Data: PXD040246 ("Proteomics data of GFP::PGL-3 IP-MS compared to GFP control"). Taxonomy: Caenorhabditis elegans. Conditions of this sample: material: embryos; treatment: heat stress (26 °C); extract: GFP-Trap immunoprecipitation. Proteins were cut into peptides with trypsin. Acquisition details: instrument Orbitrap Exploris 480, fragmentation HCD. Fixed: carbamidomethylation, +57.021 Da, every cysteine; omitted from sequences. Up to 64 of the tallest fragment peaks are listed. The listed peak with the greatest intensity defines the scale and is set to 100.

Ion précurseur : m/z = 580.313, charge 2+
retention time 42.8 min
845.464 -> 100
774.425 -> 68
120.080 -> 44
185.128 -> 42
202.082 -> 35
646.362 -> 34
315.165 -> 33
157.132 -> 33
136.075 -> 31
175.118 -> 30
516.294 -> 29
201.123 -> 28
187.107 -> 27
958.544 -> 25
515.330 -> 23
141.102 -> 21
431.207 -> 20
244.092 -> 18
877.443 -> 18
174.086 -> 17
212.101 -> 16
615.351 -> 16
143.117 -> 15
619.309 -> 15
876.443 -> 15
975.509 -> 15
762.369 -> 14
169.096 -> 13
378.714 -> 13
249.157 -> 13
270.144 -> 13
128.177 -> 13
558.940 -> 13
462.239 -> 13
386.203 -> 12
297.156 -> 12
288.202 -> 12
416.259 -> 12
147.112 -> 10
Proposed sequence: NSLAQMVQLR (90%)
PTMs: none
Calculated monoisotopic mass: 1158.6179 Da
Explained intensity: 55%
Bond coverage: 8 of 9
Protein: DNA-directed RNA polymerase II subunit RPB1 (ama-1, P16356)
Organism: Caenorhabditis elegans
Precursor neutral mass: 1158.611 Da
Order taken from the database: N1-S2
Annotated peaks:
845.464 -> 100 [y7+]
774.425 -> 68 [y6+]
120.080 -> 44 [?]
185.128 -> 42 [int LA]
202.082 -> 35 [b2+]
646.362 -> 34 [y5+]
315.165 -> 33 [b3+]
157.132 -> 33 [int LA-CO]
136.075 -> 31 [?]
175.118 -> 30 [y1+]
516.294 -> 29 [?]
201.123 -> 28 [int SL]
187.107 -> 27 [?]
958.544 -> 25 [y8+]
515.330 -> 23 [y4+]
141.102 -> 21 [?]
431.207 -> 20 [?]
244.092 -> 18 [?]
877.443 -> 18 [?]
174.086 -> 17 [a2+]
212.101 -> 16 [?]
615.351 -> 16 [?]
143.117 -> 15 [?]
619.309 -> 15 [?]
876.443 -> 15 [?]
975.509 -> 15 [?]
762.369 -> 14 [?]
169.096 -> 13 [?]
378.714 -> 13 [?]
249.157 -> 13 [?]
270.144 -> 13 [?]
128.177 -> 13 [?]
558.940 -> 13 [?]
462.239 -> 13 [?]
386.203 -> 12 [b4+]
297.156 -> 12 [b3-H2O+]
288.202 -> 12 [y2+]
416.259 -> 12 [y3+]
147.112 -> 10 [?]